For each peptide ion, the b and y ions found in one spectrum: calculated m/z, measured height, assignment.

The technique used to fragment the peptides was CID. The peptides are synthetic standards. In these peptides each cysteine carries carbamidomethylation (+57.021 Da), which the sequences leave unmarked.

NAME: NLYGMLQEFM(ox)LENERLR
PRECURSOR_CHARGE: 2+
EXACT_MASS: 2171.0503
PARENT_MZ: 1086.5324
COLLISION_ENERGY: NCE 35
Peak	m/z	Rel. Int.	annotation
1	391.1976	13	b3
2	444.3041	45	y3
3	448.2191	8	b4
4	573.3467	15	y4
5	579.2595	13	b5
6	612.3137	3	y9 2+
7	687.3896	100	y5
8	692.3436	11	b6
9	797.4063	16	y12 2+
10	816.4323	15	y6
11	820.4022	17	b7
12	862.9266	11	y13 2+
13	891.4373	16	y14 2+
14	929.5163	33	y7
15	942.9346	15	b15 2+
16	949.4448	38	b8
17	972.9689	16	y15 2+
18	1029.5110	19	y16 2+
19	1096.5132	11	b9
20	1223.6201	50	y9
21	1243.5486	9	b10
22	1352.6627	4	y10
23	1356.6327	10	b11
24	1480.7213	1	y11
25	1485.6753	18	b12
26	1599.7181	1	b13
27	1724.8458	2	y13
28	1728.7607	10	b14
29	1781.8673	2	y14
30	1884.8619	6	b15
31	1997.9459	28	b16

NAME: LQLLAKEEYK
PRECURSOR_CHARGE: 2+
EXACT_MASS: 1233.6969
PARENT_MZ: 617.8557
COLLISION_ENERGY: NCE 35
Peak	m/z	Rel. Int.	annotation
1	242.1499	43	b2
2	310.1761	51	y2
3	334.2287	1	b6 2+
4	355.2340	31	b3
5	384.2003	2	y6 2+
6	439.2187	6	y3
7	463.2713	1	b8 2+
8	468.3181	6	b4
9	497.2844	37	y8 2+
10	539.3552	7	b5
11	544.8030	1	b9 2+
12	561.3137	20	y9 2+
13	568.2613	17	y4
14	667.4501	3	b6
15	696.3563	26	y5
16	767.3934	62	y6
17	796.4927	10	b7
18	880.4775	65	y7
19	925.5353	68	b8
20	993.5615	100	y8
21	1088.5986	13	b9
22	1121.6201	1	y9

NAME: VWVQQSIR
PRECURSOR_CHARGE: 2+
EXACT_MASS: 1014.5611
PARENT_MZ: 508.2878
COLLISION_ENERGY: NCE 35
Peak	m/z	Rel. Int.	annotation
1	175.1190	4	y1
2	252.1505	1	y4 2+
3	286.1550	66	b2
4	288.2030	5	y2
5	316.1797	1	y5 2+
6	365.7140	4	y6 2+
7	375.2350	11	y3
8	385.2234	15	b3
9	458.7536	19	y7 2+
10	503.2936	5	y4
11	513.2820	1	b4
12	631.3522	48	y5
13	641.3406	5	b5
14	728.3726	2	b6
15	730.4206	100	y6
16	841.4567	3	b7
17	916.4999	3	y7

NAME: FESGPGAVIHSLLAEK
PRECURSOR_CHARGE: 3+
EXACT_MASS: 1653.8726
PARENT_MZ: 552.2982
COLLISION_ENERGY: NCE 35
Peak	m/z	Rel. Int.	annotation
1	174.0999	1	y3 2+
2	276.1554	1	y2
3	277.1183	11	b2
4	347.1925	1	y3
5	364.1503	1	b3
6	399.2294	1	y7 2+
7	421.1718	1	b4
8	455.7715	1	y8 2+
9	460.2766	1	y4
10	498.2509	1	b10 2+
11	505.3057	1	y9 2+
12	518.2245	1	b5
13	540.8242	8	y10 2+
14	541.7669	1	b11 2+
15	569.3350	1	y11 2+
16	573.3607	1	y5
17	575.2460	1	b6
18	598.3090	1	b12 2+
19	617.8613	4	y12 2+
20	646.2831	5	b7
21	646.3721	5	y13 2+
22	654.8510	1	b13 2+
23	660.3926	1	y6
24	689.8881	100	y14 2+
25	690.3695	100	b14 2+
26	745.3515	4	b8
27	754.4094	4	y15 2+
28	754.8908	4	b15 2+
29	797.4516	1	y7
30	858.4356	1	b9
31	910.5356	1	y8
32	1009.6041	1	y9
33	1080.6411	1	y10
34	1137.6626	1	y11
35	1195.6106	1	b12
36	1234.7155	1	y12
37	1378.7689	1	y14